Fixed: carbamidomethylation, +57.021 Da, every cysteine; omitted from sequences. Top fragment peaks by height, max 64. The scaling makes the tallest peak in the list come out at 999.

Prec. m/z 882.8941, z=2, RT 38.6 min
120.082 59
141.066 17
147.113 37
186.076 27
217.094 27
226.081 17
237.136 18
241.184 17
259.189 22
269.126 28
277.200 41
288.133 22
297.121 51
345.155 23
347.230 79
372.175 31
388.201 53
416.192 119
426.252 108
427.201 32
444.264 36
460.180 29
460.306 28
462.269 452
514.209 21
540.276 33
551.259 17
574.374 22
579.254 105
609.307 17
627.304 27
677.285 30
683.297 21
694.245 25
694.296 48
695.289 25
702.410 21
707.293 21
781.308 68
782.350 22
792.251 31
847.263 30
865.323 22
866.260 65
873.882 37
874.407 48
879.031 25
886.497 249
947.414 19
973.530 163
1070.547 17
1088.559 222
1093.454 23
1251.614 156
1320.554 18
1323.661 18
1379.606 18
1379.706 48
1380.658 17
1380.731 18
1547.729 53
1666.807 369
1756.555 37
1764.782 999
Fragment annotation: y1 +K 147.113, y3 +SI 347.230, y4 +I 460.306, y6 +QN 702.410, y8 +PS 886.497, y9 +S 973.530, y10 +D 1088.559, y11 +Y 1251.614, y13 +GA 1379.706, b7 792.251, y10-H2O 1070.547, b2-H3PO4 217.094, b3-H3PO4 288.133, b4-H3PO4 345.155, b5-H3PO4 416.192, b6-H3PO4 579.254, b7-H3PO4 694.296, b8-H3PO4 781.308, b11-H3PO4 1093.454, prec-H2O^2+ 873.882, prec 1764.782, internal PSQNI 540.276, internal PSQNIS 627.304, immonium F 120.082
Match: FS(+79.97)AGAYDSPSQNISIK (0.99)
Mods: phosphorylation on S2 | Molecular formula: C74H114N19O29P | Calculated monoisotopic mass: 1763.7767 Da | Precursor mass error: -1.8 ppm | Bond coverage: 9 of 15 | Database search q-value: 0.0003 | Measured neutral mass: 1763.774 Da

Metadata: Sample conditions: organism: Physcomitrella patens. Digestion: trypsin. Run on TripleTOF 5600.